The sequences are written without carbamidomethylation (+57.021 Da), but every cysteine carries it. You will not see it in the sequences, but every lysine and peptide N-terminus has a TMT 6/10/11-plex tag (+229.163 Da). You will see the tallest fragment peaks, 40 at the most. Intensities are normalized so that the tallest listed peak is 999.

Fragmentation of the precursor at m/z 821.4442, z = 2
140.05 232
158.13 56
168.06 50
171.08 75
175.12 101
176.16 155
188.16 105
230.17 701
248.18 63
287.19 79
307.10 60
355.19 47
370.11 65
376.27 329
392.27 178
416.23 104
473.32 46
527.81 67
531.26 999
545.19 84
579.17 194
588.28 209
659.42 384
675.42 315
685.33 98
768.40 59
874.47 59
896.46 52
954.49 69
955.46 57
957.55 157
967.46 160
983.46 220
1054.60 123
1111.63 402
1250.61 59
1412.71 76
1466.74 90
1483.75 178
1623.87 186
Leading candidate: GEDGPP[Oxidation]GQP[Oxidation]GIK 70% / another sequence or form 30%
Ions assigned: 171.08 (int P[Oxidation]G), 230.17 (intact tag), 287.19 (b1), 376.27 (y1), 416.23 (b2), 527.81 (y8++), 531.26 (b3), 588.28 (b4), 659.42 (y4), 685.33 (b5), 955.46 (a8), 957.55 (y7), 983.46 (b8), 1054.60 (y8), 1111.63 (y9)

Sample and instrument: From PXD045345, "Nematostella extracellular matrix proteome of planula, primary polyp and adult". Origin (species): Nematostella vectensis. The study defines the extracellular matrix proteome (matrisome) of the sea anemone Nematostella vectensis and how it changes across life stages. Decellularized mesoglea from planula larvae (3 dpf), primary polyps (10 dpf) and adults was analysed in biological triplicates by TMT9plex quantitative proteomics with high pH fractionation. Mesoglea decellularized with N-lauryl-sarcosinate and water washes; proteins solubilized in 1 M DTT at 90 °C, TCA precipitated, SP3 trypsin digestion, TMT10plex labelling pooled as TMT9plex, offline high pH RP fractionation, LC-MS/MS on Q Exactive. The sample: material: decellularized mesoglea (extracellular matrix). Enzyme: trypsin. The data come from Q Exactive.